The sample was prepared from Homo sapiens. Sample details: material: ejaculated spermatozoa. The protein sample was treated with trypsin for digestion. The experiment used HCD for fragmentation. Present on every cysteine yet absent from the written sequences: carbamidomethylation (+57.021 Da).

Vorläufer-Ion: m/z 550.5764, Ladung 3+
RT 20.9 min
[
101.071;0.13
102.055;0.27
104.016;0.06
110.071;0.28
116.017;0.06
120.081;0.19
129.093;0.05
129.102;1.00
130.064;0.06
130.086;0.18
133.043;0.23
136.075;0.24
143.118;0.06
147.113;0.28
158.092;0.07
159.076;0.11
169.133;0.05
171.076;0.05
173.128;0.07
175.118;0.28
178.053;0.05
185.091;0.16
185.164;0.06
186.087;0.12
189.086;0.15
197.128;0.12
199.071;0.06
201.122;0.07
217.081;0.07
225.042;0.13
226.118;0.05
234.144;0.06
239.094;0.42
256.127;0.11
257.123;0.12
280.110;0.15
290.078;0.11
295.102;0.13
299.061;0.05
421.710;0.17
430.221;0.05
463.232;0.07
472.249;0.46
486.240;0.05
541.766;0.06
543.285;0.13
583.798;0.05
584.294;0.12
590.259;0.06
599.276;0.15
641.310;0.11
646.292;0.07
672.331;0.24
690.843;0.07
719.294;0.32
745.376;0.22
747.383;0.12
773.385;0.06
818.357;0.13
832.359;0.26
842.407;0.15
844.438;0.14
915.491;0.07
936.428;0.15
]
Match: RLCCEVCEAPAER
Confidence: high
Elemental formula: C64H108N22O23S3; Backbone bonds with an ion: 8 of 12; From protein: Zinc finger MYND domain-containing protein 12 (ZMYND12, Q9H0C1); Location: 14-26; Measured neutral mass: 1648.707 Da; Order taken from the database: R1-C3, P10-E12
Assigned peaks:
102.055 imm(E)
133.043 imm(C(cam))
158.092 y1-NH3
175.118 y1
430.221 b3
472.249 y4
543.285 y5
590.259 b4
672.331 y6
719.294 b5
818.357 b6
832.359 y7